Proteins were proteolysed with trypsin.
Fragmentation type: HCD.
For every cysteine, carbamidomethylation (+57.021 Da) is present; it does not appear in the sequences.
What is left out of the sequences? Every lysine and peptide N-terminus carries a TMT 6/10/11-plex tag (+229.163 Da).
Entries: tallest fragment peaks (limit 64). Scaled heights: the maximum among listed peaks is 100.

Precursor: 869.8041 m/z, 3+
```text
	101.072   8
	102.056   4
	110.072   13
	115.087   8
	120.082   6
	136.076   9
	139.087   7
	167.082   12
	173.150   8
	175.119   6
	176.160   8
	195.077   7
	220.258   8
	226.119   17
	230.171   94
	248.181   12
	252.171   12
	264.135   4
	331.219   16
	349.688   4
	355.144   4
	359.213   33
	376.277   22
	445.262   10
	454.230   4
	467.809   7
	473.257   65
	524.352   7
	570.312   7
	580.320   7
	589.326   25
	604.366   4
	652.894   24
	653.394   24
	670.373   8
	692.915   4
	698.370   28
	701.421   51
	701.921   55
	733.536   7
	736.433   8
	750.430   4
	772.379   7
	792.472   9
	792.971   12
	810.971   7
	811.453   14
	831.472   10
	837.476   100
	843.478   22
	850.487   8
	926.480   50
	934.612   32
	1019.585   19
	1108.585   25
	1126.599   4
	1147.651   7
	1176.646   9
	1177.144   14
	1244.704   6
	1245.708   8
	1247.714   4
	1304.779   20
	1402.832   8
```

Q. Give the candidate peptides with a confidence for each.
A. ENPQLDIS(+79.97)PPCLGGSKK
ID confidence: secure, 99%
Also possible: none found

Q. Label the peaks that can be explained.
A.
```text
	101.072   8 immonium Q
	102.056   4 immonium E
	110.072   13 ?
	115.087   8 ?
	120.082   6 ?
	136.076   9 ?
	139.087   7 ?
	167.082   12 ?
	173.150   8 ?
	175.119   6 ?
	176.160   8 ?
	195.077   7 ?
	220.258   8 ?
	226.119   17 int PQ
	230.171   94 intact tag
	248.181   12 ?
	252.171   12 ?
	264.135   4 ?
	331.219   16 a1
	349.688   4 ?
	355.144   4 int PPC
	359.213   33 b1
	376.277   22 y1
	445.262   10 a2
	454.230   4 int PQLD
	467.809   7 y5^2+
	473.257   65 b2
	524.352   7 y6^2+
	570.312   7 b3
	580.320   7 ?
	589.326   25 ?
	604.366   4 y7^2+
	652.894   24 y8^2+
	653.394   24 y8^2+ isotope
	670.373   8 a4
	692.915   4 ?
	698.370   28 b4
	701.421   51 y9^2+
	701.921   55 y9^2+ isotope
	733.536   7 y2
	736.433   8 ?
	750.430   4 ?
	772.379   7 ?
	792.472   9 y11-H3PO4^2+
	792.971   12 y11-H3PO4^2+ isotope
	810.971   7 ?
	811.453   14 b5
	831.472   10 ?
	837.476   100 ?
	843.478   22 ?
	850.487   8 ?
	926.480   50 b6
	934.612   32 y5
	1019.585   19 ?
	1108.585   25 b8-H3PO4
	1126.599   4 ?
	1147.651   7 ?
	1176.646   9 ?
	1177.144   14 ?
	1244.704   6 ?
	1245.708   8 ?
	1247.714   4 ?
	1304.779   20 y8
	1402.832   8 ?
```

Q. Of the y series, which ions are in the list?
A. y1, y2, y5, y6, y7, y8 and y9.

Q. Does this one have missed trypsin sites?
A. The peptide has 1, after K16.